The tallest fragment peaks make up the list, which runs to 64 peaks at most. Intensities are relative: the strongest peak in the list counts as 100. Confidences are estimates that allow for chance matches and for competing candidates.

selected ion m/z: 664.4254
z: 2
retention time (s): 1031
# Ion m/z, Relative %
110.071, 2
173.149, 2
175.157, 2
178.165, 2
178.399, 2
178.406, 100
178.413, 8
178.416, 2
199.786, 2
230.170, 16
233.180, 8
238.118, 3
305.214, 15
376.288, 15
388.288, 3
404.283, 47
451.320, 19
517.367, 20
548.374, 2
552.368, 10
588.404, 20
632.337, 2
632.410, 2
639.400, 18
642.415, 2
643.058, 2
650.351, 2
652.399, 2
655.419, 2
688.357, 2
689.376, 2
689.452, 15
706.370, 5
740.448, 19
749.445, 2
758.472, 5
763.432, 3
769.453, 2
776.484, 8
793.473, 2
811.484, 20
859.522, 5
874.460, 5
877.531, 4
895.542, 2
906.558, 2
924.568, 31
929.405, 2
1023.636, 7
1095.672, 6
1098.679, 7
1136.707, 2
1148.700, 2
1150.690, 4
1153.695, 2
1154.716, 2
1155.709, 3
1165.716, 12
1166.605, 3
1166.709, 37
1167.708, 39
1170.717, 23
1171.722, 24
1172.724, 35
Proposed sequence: (tmtpro)-VLATSTK(tmtpro), probability 0.50; or (tmtpro)-VIATSTK(tmtpro), probability 0.50
Annotation for the leading candidate: tag ion 305.214, a1+ 376.288, b1+ 404.283, y1+ 451.320, b2+ 517.367, y2+ 552.368, b3+ 588.404, y3+ 639.400, p-H2O++ 655.419, b4+ 689.452, y4+ 740.448, b5-H2O+ 758.472, b5+ 776.484, y5-H2O+ 793.473, y5+ 811.484, b6-H2O+ 859.522, b6+ 877.531, y6-H2O+ 906.558, y6+ 924.568
Probable co-eluting peptide: (tmtpro)-GEGGTPAPASLPGGSK(tmtpro), 3+, precursor 664.37. Ions: y4+ 652.399, b5+ 706.370, y5+ 749.445, b7+ 874.460

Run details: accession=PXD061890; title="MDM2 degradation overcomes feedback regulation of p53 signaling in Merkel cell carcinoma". Organism of origin: Homo sapiens. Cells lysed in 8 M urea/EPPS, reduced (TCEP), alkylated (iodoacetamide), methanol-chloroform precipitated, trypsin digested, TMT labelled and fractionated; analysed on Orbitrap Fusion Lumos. Proteins were cut into peptides with trypsin. How were the spectra acquired? On Orbitrap Fusion Lumos, using HCD.